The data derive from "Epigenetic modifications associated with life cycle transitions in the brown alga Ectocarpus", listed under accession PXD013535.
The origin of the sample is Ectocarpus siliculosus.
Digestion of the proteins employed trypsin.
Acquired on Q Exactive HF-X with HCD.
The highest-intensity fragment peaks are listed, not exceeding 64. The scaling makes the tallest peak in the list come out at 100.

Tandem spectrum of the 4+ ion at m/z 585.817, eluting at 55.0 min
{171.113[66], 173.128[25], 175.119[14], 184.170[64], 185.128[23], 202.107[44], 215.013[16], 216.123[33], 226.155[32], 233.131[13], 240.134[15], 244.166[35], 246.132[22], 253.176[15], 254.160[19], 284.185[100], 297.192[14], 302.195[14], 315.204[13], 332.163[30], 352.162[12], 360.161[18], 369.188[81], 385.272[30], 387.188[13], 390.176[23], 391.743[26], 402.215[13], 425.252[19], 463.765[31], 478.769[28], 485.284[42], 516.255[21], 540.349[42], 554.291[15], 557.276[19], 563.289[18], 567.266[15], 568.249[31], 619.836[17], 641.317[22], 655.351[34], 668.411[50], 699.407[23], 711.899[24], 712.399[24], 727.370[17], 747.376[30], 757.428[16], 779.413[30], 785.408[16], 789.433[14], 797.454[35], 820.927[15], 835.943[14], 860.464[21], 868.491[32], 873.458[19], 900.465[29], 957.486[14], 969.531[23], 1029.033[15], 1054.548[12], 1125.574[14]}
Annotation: 244.166 y2+ +PK, 315.204 y3+ +A, 540.349 y5+ +PK, 668.411 y7+ +GA, 797.454 y8+ +E, 868.491 y9+ +A, 969.531 y10+ +T, 835.943 y16++, 900.465 y17++ +E, 1029.033 y20++ +GTV, 171.113 b2+ +AV, 226.155 y2-H2O+, 297.192 y3-H2O+, 387.188 internal KEE
Likeliest peptide: AVIGTVELAKEEMTAEGAPKAPK (very high)
Monoisotopic mass: 2339.2406 Da
Intensity explained: 25%
Backbone bonds with an ion: 11 of 22
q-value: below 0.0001
Organism: Ectocarpus siliculosus
Order not shown by the fragments: A1-V2, G4-V6, L8-M13, G17-A18, P19-K20, P22-K23